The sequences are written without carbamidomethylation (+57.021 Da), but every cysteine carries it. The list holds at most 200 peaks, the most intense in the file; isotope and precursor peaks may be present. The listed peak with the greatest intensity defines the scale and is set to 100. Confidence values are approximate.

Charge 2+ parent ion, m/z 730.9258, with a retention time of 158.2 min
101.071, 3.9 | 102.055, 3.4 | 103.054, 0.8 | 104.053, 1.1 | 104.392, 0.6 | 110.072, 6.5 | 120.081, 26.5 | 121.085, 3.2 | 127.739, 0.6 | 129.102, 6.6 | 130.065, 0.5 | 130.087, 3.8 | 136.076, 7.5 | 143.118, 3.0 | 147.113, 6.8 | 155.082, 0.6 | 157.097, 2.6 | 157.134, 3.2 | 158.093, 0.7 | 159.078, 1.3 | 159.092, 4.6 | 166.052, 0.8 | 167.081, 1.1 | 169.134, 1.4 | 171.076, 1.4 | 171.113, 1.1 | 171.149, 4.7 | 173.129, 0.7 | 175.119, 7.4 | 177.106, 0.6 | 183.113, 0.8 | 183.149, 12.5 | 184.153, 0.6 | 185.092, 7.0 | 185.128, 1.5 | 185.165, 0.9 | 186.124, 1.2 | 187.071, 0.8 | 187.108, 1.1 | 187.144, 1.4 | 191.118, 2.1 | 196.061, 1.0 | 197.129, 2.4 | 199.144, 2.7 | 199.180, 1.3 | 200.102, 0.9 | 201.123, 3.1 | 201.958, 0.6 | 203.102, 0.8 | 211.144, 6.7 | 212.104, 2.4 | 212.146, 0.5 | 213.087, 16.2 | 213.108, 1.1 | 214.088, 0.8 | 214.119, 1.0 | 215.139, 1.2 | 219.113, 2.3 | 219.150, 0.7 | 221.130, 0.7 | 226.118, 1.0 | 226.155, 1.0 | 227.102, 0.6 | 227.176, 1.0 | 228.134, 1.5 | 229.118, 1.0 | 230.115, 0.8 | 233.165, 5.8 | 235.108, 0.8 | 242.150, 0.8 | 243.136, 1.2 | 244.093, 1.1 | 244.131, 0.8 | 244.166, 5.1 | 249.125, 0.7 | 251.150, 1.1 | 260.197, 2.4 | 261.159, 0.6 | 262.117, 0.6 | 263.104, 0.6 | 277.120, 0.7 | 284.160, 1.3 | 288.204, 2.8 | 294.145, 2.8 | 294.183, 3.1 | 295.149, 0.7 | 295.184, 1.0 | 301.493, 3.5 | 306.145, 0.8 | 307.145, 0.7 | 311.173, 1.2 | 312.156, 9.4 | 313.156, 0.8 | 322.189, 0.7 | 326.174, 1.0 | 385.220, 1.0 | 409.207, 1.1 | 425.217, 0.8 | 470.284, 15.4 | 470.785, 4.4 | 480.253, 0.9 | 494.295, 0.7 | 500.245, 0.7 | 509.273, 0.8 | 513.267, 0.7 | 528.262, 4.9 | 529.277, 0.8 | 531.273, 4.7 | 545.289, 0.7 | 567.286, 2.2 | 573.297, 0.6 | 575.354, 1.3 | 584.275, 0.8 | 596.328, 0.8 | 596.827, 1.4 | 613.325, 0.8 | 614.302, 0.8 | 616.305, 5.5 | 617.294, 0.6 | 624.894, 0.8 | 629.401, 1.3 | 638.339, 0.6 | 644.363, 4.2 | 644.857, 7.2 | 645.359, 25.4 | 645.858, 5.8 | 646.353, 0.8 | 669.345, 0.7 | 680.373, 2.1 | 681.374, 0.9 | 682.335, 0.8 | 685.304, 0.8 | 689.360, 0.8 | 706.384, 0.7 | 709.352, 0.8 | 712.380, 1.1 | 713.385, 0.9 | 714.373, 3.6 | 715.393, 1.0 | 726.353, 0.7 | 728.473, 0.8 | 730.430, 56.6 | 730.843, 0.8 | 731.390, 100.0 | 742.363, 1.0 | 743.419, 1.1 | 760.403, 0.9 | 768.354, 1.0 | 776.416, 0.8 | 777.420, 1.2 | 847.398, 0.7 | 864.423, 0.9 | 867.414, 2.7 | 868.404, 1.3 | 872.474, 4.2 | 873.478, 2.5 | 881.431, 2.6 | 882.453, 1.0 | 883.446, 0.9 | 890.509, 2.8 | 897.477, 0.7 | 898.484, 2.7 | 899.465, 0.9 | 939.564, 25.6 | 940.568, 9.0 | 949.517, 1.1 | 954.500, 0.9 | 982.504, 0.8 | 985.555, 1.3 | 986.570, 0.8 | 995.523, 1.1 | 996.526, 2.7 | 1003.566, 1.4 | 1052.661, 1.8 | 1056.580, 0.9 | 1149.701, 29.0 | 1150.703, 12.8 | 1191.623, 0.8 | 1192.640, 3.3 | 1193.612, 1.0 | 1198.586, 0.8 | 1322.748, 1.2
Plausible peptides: {"DPVPLPNVNAAILK": "confident, 99%"}
Mods: none | Chemical formula: C67H113N17O19 | Calculated mass: 1459.8399 Da | Mass error: -1.9 ppm | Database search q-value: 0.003 | Precursor neutral mass: 1459.837 Da | Specificity: one end was not made by the enzyme
Peak annotations:
ion	m/z
y1-H2O	129.102
y1-NH3	130.087
y1	147.113
a2	185.092
b2	213.087
b2 M+1	214.088
y2	260.197
a3	284.160
b3-H2O	294.145
PVP internal	294.183
b3-H2O M+1	295.149
PVP internal M+1	295.184
PNV internal	311.173
b3	312.156
b3 M+1	313.156
b4	409.207
PNVN internal	425.217
y9^2+	470.284
y9^2+ M+1	470.785
PNVNAA internal	567.286
y11^2+	575.354
y12^2+	624.894
y6	629.401
y7	728.473
y9	939.564
y9 M+1	940.568
y11	1149.701
y11 M+1	1150.703

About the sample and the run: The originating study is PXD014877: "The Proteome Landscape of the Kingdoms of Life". The sample: organism: Gallus gallus; fraction: high-pH fraction 7. The proteins had been digested by trypsin. Spectra from Q Exactive, fragmentation method HCD.